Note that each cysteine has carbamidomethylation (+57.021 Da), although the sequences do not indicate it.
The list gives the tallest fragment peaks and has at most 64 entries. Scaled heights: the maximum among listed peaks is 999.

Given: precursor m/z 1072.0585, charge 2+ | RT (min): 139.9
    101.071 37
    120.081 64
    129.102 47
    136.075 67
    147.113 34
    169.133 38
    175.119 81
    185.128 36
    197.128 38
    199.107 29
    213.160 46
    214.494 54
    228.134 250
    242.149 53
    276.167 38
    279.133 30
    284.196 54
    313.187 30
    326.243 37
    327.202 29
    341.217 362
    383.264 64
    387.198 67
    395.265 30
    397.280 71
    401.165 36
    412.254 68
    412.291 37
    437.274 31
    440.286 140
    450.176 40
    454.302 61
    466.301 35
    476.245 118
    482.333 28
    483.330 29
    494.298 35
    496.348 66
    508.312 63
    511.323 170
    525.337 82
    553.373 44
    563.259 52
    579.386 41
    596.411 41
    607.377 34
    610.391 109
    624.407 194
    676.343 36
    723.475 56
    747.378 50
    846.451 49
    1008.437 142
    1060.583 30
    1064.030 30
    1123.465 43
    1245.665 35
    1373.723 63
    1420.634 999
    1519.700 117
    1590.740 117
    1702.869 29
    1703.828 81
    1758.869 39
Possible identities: not identified

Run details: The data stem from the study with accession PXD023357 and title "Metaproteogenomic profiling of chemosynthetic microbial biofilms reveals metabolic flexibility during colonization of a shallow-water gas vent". Experimental condition: organism: microbial mat metagenome (Epsilon- and Gammaproteobacteria); material: filamentous microbial biofilm; setting: shallow-water marine gas vent, about 3 m depth; extract: total protein, Laemmli buffer and urea, in-gel trypsin digest; method: label-free nanoLC-MS/MS, C18, Q Exactive HF, data-dependent acquisition. Digestion was done with trypsin.